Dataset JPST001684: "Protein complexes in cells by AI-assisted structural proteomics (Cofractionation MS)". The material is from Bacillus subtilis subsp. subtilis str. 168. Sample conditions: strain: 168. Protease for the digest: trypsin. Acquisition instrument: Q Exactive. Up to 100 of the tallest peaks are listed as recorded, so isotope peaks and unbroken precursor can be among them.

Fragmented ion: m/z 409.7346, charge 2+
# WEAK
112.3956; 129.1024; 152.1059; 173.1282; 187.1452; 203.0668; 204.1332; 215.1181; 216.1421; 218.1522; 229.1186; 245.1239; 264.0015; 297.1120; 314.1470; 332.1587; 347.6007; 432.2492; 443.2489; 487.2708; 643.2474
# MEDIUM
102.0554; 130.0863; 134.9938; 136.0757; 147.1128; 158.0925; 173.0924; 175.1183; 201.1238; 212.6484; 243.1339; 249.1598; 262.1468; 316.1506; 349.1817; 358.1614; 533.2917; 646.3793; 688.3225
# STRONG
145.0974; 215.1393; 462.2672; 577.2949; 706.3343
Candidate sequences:
  TATIIDGK: very low, 35%
  TALTE[Methyl]AAK: very low, 20%
More than one peptide fits the precursor and some of the fragments.
Matched peaks under the best match: 145.0974 a2, 173.0924 b2, 147.1128 y1, 130.0863 y1-NH3, 646.3793 y6, 129.1024 y1-H2O, 204.1332 y2, 432.2492 y4